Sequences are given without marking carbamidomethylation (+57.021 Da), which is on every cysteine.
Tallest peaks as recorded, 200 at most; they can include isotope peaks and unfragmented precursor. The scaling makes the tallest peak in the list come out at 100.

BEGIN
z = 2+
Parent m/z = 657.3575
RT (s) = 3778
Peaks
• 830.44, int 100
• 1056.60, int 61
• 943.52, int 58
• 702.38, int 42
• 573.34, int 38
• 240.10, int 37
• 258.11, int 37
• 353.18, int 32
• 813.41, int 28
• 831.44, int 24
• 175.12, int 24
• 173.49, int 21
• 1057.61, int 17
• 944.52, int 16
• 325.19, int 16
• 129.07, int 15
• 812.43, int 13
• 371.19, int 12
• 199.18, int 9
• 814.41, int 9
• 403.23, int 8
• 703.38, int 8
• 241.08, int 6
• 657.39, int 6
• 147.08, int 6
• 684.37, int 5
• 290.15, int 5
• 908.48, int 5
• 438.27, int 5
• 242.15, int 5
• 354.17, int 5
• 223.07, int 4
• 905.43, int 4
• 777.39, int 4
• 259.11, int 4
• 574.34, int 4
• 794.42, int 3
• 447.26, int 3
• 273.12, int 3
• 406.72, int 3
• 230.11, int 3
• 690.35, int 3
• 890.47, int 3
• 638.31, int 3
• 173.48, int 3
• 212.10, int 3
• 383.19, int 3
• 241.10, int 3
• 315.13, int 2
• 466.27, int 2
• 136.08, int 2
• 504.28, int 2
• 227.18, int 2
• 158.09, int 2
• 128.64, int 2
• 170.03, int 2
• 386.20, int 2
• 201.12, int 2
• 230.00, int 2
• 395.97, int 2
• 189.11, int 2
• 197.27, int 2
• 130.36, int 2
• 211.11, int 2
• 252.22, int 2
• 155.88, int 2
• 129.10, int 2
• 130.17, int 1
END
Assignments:
m/z 175.12: y(1) +R
m/z 290.15: y(2) +D
m/z 403.23: y(3) +L
m/z 573.34: y(5) +GL
m/z 702.38: y(6) +E
m/z 830.44: y(7) +Q
m/z 943.52: y(8) +I
m/z 1056.60: y(9) +L
m/z 258.11: b(2) +EQ
m/z 371.19: b(3) +L
m/z 158.09: y(1)-NH3
m/z 273.12: y(2)-NH3
m/z 386.20: y(3)-NH3
m/z 684.37: y(6)-H2O
m/z 812.43: y(7)-H2O
m/z 813.41: y(7)-NH3
m/z 406.72: y(7)-H2O^2
m/z 240.10: b(2)-H2O
m/z 241.08: b(2)-NH3
m/z 353.18: b(3)-H2O
m/z 354.17: b(3)-NH3
m/z 466.27: b(4)-H2O
m/z 230.11: a(2)
m/z 199.18: int LI-CO
m/z 227.18: int LI
m/z 242.15: int QL
m/z 315.13: int QEG
m/z 241.10: b(2)-H2O isotope
m/z 259.11: b(2) isotope
m/z 574.34: y(5) isotope
m/z 703.38: y(6) isotope
m/z 814.41: y(7)-NH3 isotope
m/z 831.44: y(7) isotope
m/z 944.52: y(8) isotope
m/z 1057.61: y(9) isotope
Interpretation: EQLIQEGLLDR (confidence 99%)
Molecular formula: C56H96N16O20
Share of listed intensity explained: 82%
Cleavages seen: 8 of 10
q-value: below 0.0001
Source protein: Protein deacetylase HDAC6 (HDAC6, Q9UBN7)
Position in protein: 117-127
Species: Homo sapiens

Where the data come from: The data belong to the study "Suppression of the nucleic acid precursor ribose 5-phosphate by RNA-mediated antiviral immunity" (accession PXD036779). Taxonomy: Homo sapiens. Sample details: strain: HEK293 (PKR suppressed); material: cells; time: 48 h after transfection; extract: GFP-Trap pull-down, tryptic digest. The peptides come from proteins digested with trypsin. Instrument: Orbitrap Fusion.